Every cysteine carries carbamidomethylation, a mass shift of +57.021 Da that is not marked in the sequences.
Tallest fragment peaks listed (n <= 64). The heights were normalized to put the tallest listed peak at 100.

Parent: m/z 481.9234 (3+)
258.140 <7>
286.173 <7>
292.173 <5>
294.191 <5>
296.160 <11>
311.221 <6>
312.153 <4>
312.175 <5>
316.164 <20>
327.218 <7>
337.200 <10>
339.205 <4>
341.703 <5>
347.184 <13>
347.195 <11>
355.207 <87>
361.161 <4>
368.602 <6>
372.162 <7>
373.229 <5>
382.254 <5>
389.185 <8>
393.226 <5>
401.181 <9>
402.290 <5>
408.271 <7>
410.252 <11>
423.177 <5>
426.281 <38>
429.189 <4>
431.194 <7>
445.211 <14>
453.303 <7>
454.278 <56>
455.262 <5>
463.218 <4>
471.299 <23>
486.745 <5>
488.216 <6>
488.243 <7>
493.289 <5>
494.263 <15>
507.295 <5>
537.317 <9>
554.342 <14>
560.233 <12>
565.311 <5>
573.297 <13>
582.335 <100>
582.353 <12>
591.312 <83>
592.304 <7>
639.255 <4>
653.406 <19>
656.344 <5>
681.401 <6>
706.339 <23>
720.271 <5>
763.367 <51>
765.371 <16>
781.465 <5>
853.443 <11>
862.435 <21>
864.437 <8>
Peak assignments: y3 +AEK at 347.20, y4 +F at 494.26, y5 +P at 591.31, y5²⁺ at 296.16, y6 +D at 706.34, y7 +G at 763.37, y8 +V at 862.44, b3 +RPT at 355.21, b4 +V at 454.28, b5 +Q at 582.34, b6 +V at 681.40, b8 +GD at 853.44, y2-H2O at 258.14, y5-H2O at 573.30, y9-H2O²⁺ at 486.75, b3-H2O at 337.20, b5-NH3 at 565.31, a3 at 327.22, a4 at 426.28, a5 at 554.34, a6 at 653.41, int. PFA at 316.16, int. DPFA at 431.19, int. PFAE at 445.21
Best hit: RPTVQVGDPFAEK - firm, 99%
Mods: none; Elemental formula: C64H102N18O20; Theoretical neutral mass: 1442.7518 Da; Share of listed intensity explained: 69%; Bonds covered: 8 of 12; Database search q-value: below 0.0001; Protein match: Phosphoribosylformylglycinamidine synthase subunit PurL (purL, Q9A5F0); Species: Caulobacter vibrioides

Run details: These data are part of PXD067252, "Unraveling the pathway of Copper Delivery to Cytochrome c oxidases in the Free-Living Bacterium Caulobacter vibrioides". Sample organism: Caulobacter vibrioides NA1000. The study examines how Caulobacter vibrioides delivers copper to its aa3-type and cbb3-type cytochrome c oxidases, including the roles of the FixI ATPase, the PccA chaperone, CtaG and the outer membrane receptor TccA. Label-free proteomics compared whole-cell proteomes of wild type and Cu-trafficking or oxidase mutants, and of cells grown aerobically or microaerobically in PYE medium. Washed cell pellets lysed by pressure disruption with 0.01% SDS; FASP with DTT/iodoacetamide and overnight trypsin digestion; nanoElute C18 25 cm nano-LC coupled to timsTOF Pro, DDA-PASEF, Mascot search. Recorded for this sample: strain: NA1000; material: whole cells. The digestion used trypsin. Acquired on timsTOF Pro.